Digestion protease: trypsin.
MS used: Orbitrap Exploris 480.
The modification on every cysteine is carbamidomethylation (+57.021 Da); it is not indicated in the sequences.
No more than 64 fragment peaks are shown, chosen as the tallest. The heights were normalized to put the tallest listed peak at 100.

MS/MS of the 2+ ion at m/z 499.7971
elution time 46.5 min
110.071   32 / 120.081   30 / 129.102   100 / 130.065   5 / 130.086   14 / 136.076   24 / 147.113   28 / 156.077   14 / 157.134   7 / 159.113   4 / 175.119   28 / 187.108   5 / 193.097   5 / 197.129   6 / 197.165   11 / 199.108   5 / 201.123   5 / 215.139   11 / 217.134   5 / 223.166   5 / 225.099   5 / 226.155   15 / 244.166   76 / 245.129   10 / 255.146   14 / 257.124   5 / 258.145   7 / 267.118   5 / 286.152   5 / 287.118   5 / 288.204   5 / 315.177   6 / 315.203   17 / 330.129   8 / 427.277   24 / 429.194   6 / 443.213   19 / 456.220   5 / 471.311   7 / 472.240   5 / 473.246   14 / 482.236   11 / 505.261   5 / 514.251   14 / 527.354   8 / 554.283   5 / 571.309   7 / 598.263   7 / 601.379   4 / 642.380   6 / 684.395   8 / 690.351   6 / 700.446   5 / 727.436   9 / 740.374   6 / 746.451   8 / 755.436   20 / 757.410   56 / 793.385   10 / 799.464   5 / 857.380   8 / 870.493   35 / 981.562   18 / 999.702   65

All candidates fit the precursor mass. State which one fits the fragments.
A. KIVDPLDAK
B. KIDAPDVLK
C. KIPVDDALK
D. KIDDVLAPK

Selected: D, KIDDVLAPK. How many b and y ions does each candidate match? 3 for A, 4 for B, 3 for C and 11 for D.

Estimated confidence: 99%
What each peak is:
y(1)-H2O 129.102
y(1)-NH3 130.086
y(1) 147.113
y(2)-H2O 226.155
y(2) 244.166
y(3) 315.203
int DDV 330.129
int IDDV 443.213
b(4) 472.240
y(5) 527.354
b(5)-NH3 554.283
b(5) 571.309
y(6) 642.380
b(6) 684.395
a(7) 727.436
b(7) 755.436
y(7) 757.410
y(8) 870.493